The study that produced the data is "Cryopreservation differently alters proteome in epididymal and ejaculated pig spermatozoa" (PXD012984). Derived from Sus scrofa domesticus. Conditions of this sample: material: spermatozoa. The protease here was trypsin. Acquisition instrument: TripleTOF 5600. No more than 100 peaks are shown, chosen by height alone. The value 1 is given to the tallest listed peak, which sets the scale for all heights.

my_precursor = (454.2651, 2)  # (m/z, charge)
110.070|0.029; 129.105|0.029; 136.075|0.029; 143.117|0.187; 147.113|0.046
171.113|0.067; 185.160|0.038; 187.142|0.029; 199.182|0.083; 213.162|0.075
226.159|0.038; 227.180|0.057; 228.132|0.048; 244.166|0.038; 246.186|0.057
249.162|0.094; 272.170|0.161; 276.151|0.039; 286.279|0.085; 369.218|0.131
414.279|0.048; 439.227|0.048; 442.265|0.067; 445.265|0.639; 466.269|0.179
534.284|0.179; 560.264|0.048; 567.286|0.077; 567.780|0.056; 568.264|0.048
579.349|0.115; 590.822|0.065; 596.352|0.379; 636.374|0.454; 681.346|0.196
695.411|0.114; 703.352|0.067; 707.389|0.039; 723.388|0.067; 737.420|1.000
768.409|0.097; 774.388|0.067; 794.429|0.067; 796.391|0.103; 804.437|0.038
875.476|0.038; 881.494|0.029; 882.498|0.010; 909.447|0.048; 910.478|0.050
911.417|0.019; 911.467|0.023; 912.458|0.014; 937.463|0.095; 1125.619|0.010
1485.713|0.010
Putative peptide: GLTGLGYVK (prob. 0.98)
Modifications: none | Theoretical neutral mass: 906.5175 Da | Mass error: -2.0 ppm | Cleavages seen: 5 of 8 | Order not fixed by the main ion series: G1-L2, G6-V8
Peak assignments: 136.075 (imm. Y), 143.117 (a2), 147.113 (y1), 171.113 (b2), 228.132 (int. GLG), 244.166 (a3), 369.218 (y7(2+)), 442.265 (b5), 445.265 (parent-18(2+)), 466.269 (y4), 579.349 (y5), 636.374 (y6), 737.420 (y7)